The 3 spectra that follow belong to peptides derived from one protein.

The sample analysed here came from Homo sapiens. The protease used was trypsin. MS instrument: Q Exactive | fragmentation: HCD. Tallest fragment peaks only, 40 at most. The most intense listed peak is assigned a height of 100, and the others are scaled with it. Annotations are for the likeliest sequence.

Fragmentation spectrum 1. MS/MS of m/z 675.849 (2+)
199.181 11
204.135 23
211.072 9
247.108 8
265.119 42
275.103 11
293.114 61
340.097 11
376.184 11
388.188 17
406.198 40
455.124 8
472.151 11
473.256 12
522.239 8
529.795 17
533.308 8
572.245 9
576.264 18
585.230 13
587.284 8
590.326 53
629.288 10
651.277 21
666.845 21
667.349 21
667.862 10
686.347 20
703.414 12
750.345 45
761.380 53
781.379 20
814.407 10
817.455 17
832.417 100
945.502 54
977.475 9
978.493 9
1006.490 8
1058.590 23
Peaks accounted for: y9 at 832.417; b2 at 293.114; y10 at 945.502; y8 at 761.380; a2 at 265.119; b3 at 406.198; y11 at 1058.590; y2 at 204.135; parent-H2O++ at 666.845; parent-H2O++ iso1 at 667.349; y7-H2O at 686.347; y6 at 576.264; b3-H2O at 388.188; y11++ at 529.795; y10++ at 473.256; b2-H2O at 275.103; y4 at 376.184; y9-H2O at 814.407
Candidate peptides:
- EYLIAGKAEGDGK - secure, 99%

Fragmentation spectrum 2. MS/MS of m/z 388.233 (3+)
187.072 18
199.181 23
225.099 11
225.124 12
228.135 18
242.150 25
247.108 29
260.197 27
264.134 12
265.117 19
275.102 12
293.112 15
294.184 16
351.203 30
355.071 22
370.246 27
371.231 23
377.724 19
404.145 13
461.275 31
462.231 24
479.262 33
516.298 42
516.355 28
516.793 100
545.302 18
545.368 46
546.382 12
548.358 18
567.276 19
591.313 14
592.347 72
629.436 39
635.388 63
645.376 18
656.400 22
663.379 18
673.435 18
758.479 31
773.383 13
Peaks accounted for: y8-NH3++ at 516.793; y8-H2O++ at 516.298; y5 at 629.436; y6 at 758.479; y7++ at 461.275; y4 at 516.355; y2 at 260.197; y3-H2O at 370.246; b2 at 242.150; y3-NH3 at 371.231; b2-NH3 at 225.124
Candidate peptides:
- IQYEIKQIK - secure, 99%

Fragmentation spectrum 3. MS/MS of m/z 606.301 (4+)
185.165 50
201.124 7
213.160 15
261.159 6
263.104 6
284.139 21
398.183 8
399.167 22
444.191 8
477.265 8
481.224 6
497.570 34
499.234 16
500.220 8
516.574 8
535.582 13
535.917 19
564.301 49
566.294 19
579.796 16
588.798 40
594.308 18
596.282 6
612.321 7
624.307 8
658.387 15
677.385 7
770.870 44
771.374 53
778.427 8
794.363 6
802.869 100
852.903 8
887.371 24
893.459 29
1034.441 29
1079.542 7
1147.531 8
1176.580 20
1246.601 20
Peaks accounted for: internal IV-CO at 185.165; y5 at 564.301; y10++ at 588.798; b8 at 1034.441; y8 at 893.459; b7 at 887.371; internal PWD at 399.167; internal PW at 284.139; y10 at 1176.580; b10 at 1246.601; b5-H2O at 594.308; b4 at 499.234; y10-H2O++ at 579.796; internal IV at 213.160; b7++ at 444.191; b9 at 1147.531; b3 at 398.183; y7 at 778.427; y4 at 477.265; b5 at 612.321; internal LS at 201.124; y9 at 1079.542; y6 at 677.385; b4-H2O at 481.224; internal FI at 261.159; internal DF at 263.104
Candidate peptides:
- M[+15.9949]HITLC[+57.0215]DFIVPWDTLSTTQK - secure, 99%

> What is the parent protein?
Metalloproteinase inhibitor 2 (TIMP2, P16035).

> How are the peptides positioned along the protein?
IQYEIKQIK (69-77), EYLIAGKAEGDGK (109-121), MHITLCDFIVPWDTLSTTQK (122-141).

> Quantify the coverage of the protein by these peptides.
42 of 220 residues (19%).